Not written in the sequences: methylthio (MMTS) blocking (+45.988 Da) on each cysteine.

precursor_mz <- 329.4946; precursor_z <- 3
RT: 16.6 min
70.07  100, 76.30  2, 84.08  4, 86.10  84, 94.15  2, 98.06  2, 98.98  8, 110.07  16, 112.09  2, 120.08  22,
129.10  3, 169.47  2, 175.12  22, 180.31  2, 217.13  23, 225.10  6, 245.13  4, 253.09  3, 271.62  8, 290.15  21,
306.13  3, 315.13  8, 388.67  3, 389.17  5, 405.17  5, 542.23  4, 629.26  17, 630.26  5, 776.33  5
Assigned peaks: 70.07 imm P, 86.10 imm L/I, 217.13 int PF-CO, 120.08 imm F, 175.12 y1, 290.15 y2, 629.26 y5, 110.07 imm H, 271.62 y4++, 315.13 y5++, 225.10 int SH, 405.17 y3, 776.33 y6, 245.13 int PF, 542.23 y4, 388.67 y6++, 253.09 int HD, 306.13 y5-H2O++, 112.09 imm R-NH3
ID: LPFSHDDR [almost certain]
Monoisotopic mass: 985.4617 Da
Precursor error: +0.2 ppm
Matched intensity: 91%
Bond coverage: 6 of 7
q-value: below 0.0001
Protein: arginine kinase (LOC103508767, A0A3Q0J1H2)
Protein positions: 287-294
Species: Diaphorina citri
Order not fixed by the main ion series: L1-P2

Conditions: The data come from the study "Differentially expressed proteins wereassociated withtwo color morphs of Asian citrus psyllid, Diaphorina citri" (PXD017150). Sample from Diaphorina citri. The study compares protein profiles of blue and non-blue (gray and yellow) color morphs of the Asian citrus psyllid, which differ in flight capacity and in how efficiently they transmit the Huanglongbing-associated bacterium. It also asks how infection with that bacterium changes the abundance of immunity-related proteins in each morph. For digestion, trypsin was used. Acquisition instrument: Q Exactive.